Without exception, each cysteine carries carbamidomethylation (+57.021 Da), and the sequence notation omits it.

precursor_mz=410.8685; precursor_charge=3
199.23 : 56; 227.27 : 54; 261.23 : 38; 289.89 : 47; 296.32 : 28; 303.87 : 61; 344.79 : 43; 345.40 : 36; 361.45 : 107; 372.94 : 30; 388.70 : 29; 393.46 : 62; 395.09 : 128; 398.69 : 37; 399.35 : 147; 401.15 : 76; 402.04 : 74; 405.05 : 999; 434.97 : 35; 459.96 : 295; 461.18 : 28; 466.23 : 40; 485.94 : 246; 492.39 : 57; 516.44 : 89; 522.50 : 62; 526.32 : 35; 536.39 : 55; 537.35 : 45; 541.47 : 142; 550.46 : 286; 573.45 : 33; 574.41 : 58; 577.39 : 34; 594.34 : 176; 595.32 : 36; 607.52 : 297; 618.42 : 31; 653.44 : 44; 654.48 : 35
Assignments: 261.23: b2, 405.05: precursor-H2O+++, 485.94: y8++, 526.32: y4, 541.47: y9-H2O++, 550.46: y9++
Call: MEAEIMEIHK
Reliability: high
Elemental formula: C52H87N13O17S2 | Calculated monoisotopic mass: 1229.5784 Da | Share of listed intensity explained: 41% | Cleavages seen: 3 of 9

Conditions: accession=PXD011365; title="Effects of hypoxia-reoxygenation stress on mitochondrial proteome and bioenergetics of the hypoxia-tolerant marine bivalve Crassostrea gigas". This one is from Magallana gigas. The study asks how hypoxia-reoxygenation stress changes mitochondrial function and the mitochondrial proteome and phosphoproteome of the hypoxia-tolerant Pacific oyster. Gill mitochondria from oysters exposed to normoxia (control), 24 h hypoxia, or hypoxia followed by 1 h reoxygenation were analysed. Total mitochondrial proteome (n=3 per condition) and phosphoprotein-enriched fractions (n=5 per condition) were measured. Experimental condition: material: gill mitochondria; extract: phosphoprotein-enriched mitochondrial proteins. Digestion of the proteins employed trypsin. Fragment masses are of low resolution, good to about 0.5 m/z.